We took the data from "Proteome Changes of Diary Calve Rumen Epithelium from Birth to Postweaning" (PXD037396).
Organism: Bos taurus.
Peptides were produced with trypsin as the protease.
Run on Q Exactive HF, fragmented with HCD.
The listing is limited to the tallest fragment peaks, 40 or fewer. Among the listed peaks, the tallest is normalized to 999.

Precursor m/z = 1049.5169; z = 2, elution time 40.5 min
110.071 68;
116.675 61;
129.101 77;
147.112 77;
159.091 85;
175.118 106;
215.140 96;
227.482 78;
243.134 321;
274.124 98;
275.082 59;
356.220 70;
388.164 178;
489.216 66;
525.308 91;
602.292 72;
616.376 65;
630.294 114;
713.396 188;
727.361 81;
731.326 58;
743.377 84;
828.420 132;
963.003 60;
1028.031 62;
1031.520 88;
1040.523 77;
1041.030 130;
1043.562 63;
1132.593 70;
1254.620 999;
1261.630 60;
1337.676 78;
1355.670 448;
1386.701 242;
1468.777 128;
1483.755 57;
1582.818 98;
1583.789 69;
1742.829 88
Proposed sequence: LEIC(+57.02)NLTPDTLTSDSYKK [0.99]
Mods: carbamidomethylation on C4 | Molecular formula: C90H148N22O33S | Backbone bonds with an ion: 10 of 17 | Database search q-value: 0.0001 | From protein: Calpain-2 catalytic subunit (CAPN2, Q27971) | Neutral mass: 2097.019 Da | Order not shown by the fragments: L1-E2, P8-L11, S13-D14, S15-K17
Marked peaks:
110.071 68 ?;
116.675 61 ?;
129.101 77 y1-H2O;
147.112 77 y1;
159.091 85 ?;
175.118 106 ?;
215.140 96 a2;
227.482 78 ?;
243.134 321 b2;
274.124 98 internal IC(+57.02);
275.082 59 internal C(+57.02)N;
356.220 70 b3;
388.164 178 internal IC(+57.02)N;
489.216 66 internal C(+57.02)NLT;
525.308 91 y4;
602.292 72 ?;
616.376 65 ?;
630.294 114 b5;
713.396 188 ?;
727.361 81 y6;
731.326 58 ?;
743.377 84 b6;
828.420 132 y7;
963.003 60 ?;
1028.031 62 ?;
1031.520 88 ?;
1040.523 77 precursor-H2O 2+;
1041.030 130 precursor-H2O 2+ M+1;
1043.562 63 ?;
1132.593 70 ?;
1254.620 999 y11;
1261.630 60 ?;
1337.676 78 y12-H2O;
1355.670 448 y12;
1386.701 242 ?;
1468.777 128 y13;
1483.755 57 ?;
1582.818 98 y14;
1583.789 69 ?;
1742.829 88 y15